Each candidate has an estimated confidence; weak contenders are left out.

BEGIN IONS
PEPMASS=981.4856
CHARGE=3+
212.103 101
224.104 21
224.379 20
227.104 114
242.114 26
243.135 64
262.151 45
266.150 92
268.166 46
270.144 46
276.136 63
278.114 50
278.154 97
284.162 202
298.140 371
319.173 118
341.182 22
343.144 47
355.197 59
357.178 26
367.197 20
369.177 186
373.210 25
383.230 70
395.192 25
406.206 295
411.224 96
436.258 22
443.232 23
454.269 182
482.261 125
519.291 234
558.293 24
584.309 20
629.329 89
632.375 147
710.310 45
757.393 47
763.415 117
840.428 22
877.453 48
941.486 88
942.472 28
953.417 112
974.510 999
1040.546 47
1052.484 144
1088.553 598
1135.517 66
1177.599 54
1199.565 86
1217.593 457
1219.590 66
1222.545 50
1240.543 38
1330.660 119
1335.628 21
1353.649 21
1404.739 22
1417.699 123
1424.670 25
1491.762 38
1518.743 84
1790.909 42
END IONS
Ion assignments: 262.151 y2, 319.173 y3, 406.206 y4, 519.291 y5, 632.375 y6, 763.415 y7, 877.453 y8, 974.510 y9, 1088.553 y10, 1217.593 y11, 1330.660 y12, 1417.699 y13, 1518.743 y14, 298.140 b6++, 710.310 b7, 953.417 b9, 1052.484 b10, 1240.543 b12, 1353.649 b13, 1424.670 b14, 373.210 y7-H2O++, 1199.565 y11-H2O, 1135.517 b11-H2O, 1222.545 b12-H2O, 1335.628 b13-H2O, 212.103 internal-NP, 243.135 internal-LE, 343.144 internal-PNM, 357.178 internal-LEN
Plausible peptides:
1. GTLEGHN[Deamidated]GWVTSLATSLENPNMLLSGSR (confidence 90%)
PTMs: deamidation on N7; Monoisotopic mass: 2941.4240 Da; Precursor mass error: +3.7 ppm; Bonds covered: 19 of 27; Protein's organism: Sordaria macrospora; Observed mass: 2941.435 Da; Stretches of unproven order: G1-H6, G8-W9, T11-S12, S27-R28

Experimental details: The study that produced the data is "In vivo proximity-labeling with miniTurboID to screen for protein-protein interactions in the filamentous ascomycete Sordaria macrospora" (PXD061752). The biological source of the sample is Sordaria macrospora. Sample conditions: material: mycelium, biotin affinity-enriched proteins; medium: Biomalt maize medium. Digestion of the proteins employed trypsin. Measurements were performed with Q Exactive HF as the instrument. Note that fragments of known charge are reported as if singly charged.